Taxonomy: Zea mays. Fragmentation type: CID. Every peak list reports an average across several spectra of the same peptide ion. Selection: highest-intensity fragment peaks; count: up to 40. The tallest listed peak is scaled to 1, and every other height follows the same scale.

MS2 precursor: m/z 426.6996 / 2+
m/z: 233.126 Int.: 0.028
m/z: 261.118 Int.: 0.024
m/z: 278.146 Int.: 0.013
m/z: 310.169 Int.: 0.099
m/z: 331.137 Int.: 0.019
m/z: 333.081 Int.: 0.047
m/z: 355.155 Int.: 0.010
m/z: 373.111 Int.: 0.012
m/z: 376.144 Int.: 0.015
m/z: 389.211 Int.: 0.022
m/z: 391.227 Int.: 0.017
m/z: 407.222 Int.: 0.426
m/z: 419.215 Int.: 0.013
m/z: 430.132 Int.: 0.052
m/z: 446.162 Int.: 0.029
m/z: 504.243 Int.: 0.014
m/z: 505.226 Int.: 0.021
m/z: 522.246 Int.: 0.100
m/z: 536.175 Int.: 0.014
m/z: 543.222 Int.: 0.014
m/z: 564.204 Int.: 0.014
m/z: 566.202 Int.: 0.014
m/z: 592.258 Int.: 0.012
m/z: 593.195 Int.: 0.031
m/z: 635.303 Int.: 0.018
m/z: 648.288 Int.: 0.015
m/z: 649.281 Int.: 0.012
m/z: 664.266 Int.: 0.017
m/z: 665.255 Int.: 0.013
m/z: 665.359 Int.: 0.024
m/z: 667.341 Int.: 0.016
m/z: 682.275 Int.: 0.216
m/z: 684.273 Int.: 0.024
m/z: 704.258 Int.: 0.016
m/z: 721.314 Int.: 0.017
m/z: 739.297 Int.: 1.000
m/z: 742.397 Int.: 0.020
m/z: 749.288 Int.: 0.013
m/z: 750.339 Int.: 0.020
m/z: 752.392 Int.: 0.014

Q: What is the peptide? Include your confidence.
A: LGC[Carbamidomethyl]DPYK
Conf.: near certain
Lower-ranked matches: none

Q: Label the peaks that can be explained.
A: internal PY-CO at 233.13, internal PY at 261.12, y2 at 310.17, b3 at 331.14, internal GC[Carbamidomethyl]D at 333.08, internal C[Carbamidomethyl]DP at 373.11, internal DPY at 376.14, y3-H2O at 389.21, y3 at 407.22, internal GC[Carbamidomethyl]DP at 430.13, b4 at 446.16, y4-H2O at 504.24, y4-NH3 at 505.23, y4 at 522.25, internal C[Carbamidomethyl]DPY at 536.18, y5-H2O at 664.27, y5-NH3 at 665.26, y5 at 682.28, y6 at 739.30